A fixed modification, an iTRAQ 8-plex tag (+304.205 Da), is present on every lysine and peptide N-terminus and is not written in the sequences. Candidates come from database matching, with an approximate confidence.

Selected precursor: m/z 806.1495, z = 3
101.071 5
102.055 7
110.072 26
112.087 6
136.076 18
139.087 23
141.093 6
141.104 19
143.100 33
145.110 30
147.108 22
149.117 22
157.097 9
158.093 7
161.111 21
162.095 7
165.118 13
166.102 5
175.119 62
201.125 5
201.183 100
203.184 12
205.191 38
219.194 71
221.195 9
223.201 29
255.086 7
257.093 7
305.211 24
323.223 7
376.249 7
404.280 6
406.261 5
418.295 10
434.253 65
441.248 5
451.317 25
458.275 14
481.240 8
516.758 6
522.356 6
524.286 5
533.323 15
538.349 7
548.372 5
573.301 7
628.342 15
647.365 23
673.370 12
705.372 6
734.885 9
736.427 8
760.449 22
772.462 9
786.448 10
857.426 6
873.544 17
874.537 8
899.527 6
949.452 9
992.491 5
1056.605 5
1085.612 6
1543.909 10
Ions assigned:
ion	m/z
y1 +R	175.119
y4 +PSV	458.275
y6 +SQ	673.370
y7 +L	786.448
y8 +L	899.527
y11 +PDK	1543.909
y11^2+	772.462
b1 +E	434.253
b2 +V	533.323
b3 +N	647.365
b4 +L	760.449
b5 +L	873.544
b7 +PD	1085.612
y1-NH3	158.093
y4-NH3	441.248
a1	406.261
imm(Q)	101.071
imm(E)	102.055
imm(R-NH3)	112.087
intact tag	305.211
Leading candidate: EVNLLPDKLLSQPSVR - firm
Modified residues: only the fixed ones; Monoisotopic mass: 2415.4311 Da; Intensity explained: 32%; Backbone bonds with an ion: 11 of 15; Observed mass: 2415.427 Da; Residues the ladder does not order: P6-D7, S11-Q12, P13-V15

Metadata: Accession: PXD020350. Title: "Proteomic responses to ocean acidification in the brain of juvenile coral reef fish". The specimen is from Acanthochromis polyacanthus. Sample details: material: whole brain; time: juvenile, 5 weeks old; extract: protein, tryptic peptides, SCX fractionated; mixed channels: control and elevated CO2 (short-term, long-term, inter-generational) for sensitive and tolerant parental phenotypes. The protease here was trypsin. Mass spectrometer: Q Exactive HF.